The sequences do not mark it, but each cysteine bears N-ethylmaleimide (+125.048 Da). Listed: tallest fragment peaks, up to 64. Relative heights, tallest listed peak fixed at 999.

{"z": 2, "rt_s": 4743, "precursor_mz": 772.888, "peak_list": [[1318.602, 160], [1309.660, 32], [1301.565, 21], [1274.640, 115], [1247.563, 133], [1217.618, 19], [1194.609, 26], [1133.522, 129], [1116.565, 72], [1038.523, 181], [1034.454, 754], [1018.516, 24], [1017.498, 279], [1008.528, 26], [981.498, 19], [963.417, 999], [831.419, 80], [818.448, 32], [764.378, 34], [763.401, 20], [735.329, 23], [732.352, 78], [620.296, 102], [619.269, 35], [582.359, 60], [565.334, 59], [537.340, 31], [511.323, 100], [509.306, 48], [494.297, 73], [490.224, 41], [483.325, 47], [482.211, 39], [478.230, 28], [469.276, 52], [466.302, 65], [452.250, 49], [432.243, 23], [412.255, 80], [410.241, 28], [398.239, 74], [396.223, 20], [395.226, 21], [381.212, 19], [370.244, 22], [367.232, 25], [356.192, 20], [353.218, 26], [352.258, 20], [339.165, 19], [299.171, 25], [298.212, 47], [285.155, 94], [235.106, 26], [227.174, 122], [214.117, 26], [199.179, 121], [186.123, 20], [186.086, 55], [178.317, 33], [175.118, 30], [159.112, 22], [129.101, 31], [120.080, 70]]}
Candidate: LLANVAPMDWMQR - 0.99
PTMs: none; Chemical formula: C68H109N19O18S2; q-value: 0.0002; Measured neutral mass: 1543.761 Da; Residues the ladder does not order: P7-M8, W10-Q12
Marked peaks: y1 (175.12) | y4 (620.30) | y5 (735.33) | y7 (963.42) | y7 2+ (482.21) | y8 (1034.45) | y9 (1133.52) | y10 (1247.56) | y11 (1318.60) | b2 (227.17) | b3 (298.21) | b4 (412.26) | b5 (511.32) | b6 (582.36) | y11-NH3 (1301.57) | b4-NH3 (395.23) | b5-NH3 (494.30) | b6-NH3 (565.33) | a2 (199.18) | a5 (483.33) | prec-NH3 2+ (764.38) | int AN (186.09) | int NV-CO (186.12) | int NV (214.12) | int ANV (285.16) | int LAN (299.17) | int ANVA (356.19) | int LANV (398.24)

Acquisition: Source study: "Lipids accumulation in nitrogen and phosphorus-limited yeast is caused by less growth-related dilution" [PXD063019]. Species listed for the study: Yarrowia lipolytica and Rhodotorula toruloides. Recorded for this sample: strain: IFO0880; material: cells; method: label-free data-dependent acquisition, Orbitrap Fusion Lumos. Digestion of the proteins employed trypsin. Fragmentation was done with HCD.